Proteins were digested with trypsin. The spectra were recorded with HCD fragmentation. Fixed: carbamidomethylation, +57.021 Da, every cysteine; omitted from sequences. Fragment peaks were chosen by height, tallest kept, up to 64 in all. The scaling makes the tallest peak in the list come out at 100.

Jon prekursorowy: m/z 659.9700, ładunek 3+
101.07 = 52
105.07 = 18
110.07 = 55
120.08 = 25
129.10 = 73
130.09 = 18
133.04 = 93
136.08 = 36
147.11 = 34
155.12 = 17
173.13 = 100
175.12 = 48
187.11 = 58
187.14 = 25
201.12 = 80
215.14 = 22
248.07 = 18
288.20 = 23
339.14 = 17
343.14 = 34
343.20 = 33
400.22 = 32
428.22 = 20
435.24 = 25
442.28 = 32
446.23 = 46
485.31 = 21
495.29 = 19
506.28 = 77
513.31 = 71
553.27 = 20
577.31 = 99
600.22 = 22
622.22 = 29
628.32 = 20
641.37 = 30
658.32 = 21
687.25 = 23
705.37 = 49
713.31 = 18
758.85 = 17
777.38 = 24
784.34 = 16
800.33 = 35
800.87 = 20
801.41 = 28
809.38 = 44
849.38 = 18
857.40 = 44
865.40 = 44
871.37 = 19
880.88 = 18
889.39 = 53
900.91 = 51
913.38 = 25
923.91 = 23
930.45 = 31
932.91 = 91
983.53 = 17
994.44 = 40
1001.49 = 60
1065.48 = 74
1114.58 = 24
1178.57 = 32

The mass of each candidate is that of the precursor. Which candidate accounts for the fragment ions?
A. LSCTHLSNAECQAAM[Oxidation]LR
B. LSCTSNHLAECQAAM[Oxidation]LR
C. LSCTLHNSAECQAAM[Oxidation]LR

B

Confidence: confident
Annotated peaks: imm. Q (101.07), imm. H (110.07), imm. C(cam) (133.04), a2 (173.13), y1 (175.12), b2 (201.12), int(SC) (248.07), y2 (288.20), int(SNH) (339.14), b3-H2O (343.14), y3 (435.24), y4-CH4SO (442.28), y4 (506.28), y5-CH4SO (513.31), y5 (577.31), y6-CH4SO (641.37), y11^2 (658.32), y6 (705.37), y13^2 (758.85), y14-CH4SO^2 (777.38), b7 (800.33), y14-NH3^2 (800.87), y7-CH4SO (801.41), y14^2 (809.38), y15-CH4SO^2 (857.40), y7 (865.40), y15-NH3^2 (880.88), y15^2 (889.39), y16-CH4SO^2 (900.91), y16-H2O^2 (923.91), y8-CH4SO (930.45), y16^2 (932.91), y8 (994.44), y9-CH4SO (1001.49), y9 (1065.48), y10 (1178.57)